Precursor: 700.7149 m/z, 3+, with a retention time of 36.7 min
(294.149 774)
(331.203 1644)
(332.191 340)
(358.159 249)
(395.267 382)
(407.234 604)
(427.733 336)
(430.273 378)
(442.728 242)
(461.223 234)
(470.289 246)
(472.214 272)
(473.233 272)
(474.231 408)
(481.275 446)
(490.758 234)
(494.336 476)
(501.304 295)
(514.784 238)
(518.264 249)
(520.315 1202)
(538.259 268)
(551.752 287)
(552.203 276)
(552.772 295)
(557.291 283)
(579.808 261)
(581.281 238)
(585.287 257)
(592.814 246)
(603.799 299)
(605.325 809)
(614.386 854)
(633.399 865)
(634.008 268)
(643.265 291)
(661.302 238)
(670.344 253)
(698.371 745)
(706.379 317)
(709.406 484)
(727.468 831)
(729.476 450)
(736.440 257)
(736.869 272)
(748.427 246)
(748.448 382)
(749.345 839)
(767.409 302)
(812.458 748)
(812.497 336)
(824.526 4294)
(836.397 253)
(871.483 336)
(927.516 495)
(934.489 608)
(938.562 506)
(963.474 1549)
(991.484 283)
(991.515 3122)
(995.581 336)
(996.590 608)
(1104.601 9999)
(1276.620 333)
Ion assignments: 331.203 -> y3 +PSK | 430.273 -> y4 +V | 501.304 -> y5 +A | 614.386 -> y6 +I | 727.468 -> y7 +L | 824.526 -> y8 +P | 938.562 -> y9 +N | 995.581 -> y10 +G | 605.325 -> b5 | 706.379 -> b6 +T | 963.474 -> b8 +EQ | 1276.620 -> b12 | 934.489 -> y18-H2O²⁺ | 473.233 -> b8-H2O²⁺ | 395.267 -> int(PLIA) | 494.336 -> int(PLIAV)
Top candidate: ITFKDTEQAAGNPLIAVPSK
Match probability: 99%
Modifications: none
Formula: C94H154N24O30
Theoretical neutral mass: 2099.1263 Da
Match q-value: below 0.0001
Protein: Uncharacterized protein (BruAb1_1666, Q57BJ9)
Position in protein: 383-402
Taxon: Brucella abortus

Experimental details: The sample derives from Brucella abortus. The sample: material: cell lysate; extract: Strep-tag affinity pull-down of MpcA (MagStrep XT beads). enzyme=trypsin. Acquisition instrument: timsTOF Pro.